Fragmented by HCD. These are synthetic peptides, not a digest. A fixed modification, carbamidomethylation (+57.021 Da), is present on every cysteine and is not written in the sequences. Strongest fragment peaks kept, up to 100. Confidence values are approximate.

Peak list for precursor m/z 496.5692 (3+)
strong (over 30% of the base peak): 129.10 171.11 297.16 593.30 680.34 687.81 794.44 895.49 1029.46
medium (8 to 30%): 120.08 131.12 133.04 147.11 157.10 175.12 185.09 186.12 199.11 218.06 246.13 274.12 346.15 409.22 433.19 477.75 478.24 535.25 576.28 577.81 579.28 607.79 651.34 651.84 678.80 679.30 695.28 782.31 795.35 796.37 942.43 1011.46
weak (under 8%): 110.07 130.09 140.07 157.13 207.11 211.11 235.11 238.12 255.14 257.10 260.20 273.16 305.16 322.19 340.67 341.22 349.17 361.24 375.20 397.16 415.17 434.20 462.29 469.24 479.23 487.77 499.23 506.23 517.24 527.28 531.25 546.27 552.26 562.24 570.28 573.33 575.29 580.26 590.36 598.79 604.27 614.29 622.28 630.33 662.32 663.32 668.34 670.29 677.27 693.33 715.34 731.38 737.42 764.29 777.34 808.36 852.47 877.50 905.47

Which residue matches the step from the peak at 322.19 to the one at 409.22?
The spacing comes out at 87.03. That corresponds to serine (S), residue mass 87.03.

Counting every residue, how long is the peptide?
13 amino acid residues.

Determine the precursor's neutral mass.
1486.686 Da = 3 × (m/z − 1.00728).

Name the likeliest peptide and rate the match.
ICGKSFDSPSSFR - 0.99

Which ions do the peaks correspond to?
120.08 = Imm-F; 133.04 = Imm-C(cam); 157.10 = int SP-CO; 175.12 = y1; 185.09 = int SP; 186.12 = int GK; 207.11 = int SF-CO; 218.06 = int CG; 235.11 = int SF; 246.13 = a2; 255.14 = int GKS-H2O; 273.16 = int GKS; 274.12 = b2; 297.16 = y5^2; 305.16 = y2-NH3; 322.19 = y2; 340.67 = y6^2; 346.15 = int CGK; 409.22 = y3; 433.19 = int CGKS; 478.24 = y4-H2O; 479.23 = y4-NH3; 506.23 = y9-H2O^2; 546.27 = b5; 570.28 = y10-H2O^2; 575.29 = y5-H2O; 576.28 = y5-NH3; 579.28 = y10^2; 593.30 = y5; 598.79 = y11-H2O^2; 607.79 = y11^2; 662.32 = y6-H2O; 678.80 = y12-H2O^2; 679.30 = y12-NH3^2; 680.34 = y6; 687.81 = y12^2; 693.33 = b6; 808.36 = b7; 942.43 = y8; 1011.46 = y9-H2O; 1029.46 = y9